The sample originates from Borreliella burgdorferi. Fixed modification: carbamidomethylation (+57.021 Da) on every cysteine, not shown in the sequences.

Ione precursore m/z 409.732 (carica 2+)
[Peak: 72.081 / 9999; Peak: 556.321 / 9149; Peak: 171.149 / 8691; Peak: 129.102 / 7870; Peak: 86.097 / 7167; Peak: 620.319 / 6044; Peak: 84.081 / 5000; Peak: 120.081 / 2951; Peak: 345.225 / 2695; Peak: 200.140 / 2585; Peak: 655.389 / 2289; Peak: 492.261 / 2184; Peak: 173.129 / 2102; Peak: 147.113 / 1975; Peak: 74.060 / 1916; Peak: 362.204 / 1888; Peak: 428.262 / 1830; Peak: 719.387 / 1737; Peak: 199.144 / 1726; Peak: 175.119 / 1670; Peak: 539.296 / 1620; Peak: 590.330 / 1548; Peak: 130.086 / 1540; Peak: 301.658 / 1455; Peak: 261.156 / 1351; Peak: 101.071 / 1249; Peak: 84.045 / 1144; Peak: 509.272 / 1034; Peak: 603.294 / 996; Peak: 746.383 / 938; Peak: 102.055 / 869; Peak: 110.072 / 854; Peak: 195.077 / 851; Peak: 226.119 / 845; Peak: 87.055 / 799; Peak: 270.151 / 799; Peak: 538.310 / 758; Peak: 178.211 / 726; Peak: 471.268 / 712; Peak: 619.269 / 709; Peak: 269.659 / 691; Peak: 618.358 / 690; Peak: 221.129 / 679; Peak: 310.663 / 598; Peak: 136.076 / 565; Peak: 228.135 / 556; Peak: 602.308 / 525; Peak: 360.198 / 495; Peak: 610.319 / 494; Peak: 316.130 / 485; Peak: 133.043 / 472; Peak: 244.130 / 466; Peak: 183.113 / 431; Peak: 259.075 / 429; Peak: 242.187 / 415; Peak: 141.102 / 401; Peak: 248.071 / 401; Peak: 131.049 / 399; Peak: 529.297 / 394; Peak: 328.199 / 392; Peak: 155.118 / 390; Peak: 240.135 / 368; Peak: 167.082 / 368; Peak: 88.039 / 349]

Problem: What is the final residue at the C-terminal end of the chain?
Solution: Arginine, R.

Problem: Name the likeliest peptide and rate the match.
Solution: VVQM[Oxidation]GLR 99%

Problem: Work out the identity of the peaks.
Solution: y1 = 175.119, y3 = 345.225, y4 = 492.261, y5 = 620.319, y5²⁺ = 310.663, y6 = 719.387, y6²⁺ = 360.198, b2 = 199.144, y3-NH3 = 328.199, y4-CH4SO = 428.262, y5-CH4SO = 556.321, y5-NH3 = 603.294, y6-CH4SO = 655.389, a2 = 171.149, imm(V) = 72.081, imm(Q-NH3) = 84.045, imm(L/I) = 86.097, imm(Q) = 101.071

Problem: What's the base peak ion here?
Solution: The ion at m/z 72.081 is imm(V), corresponding to the immonium ion of valine.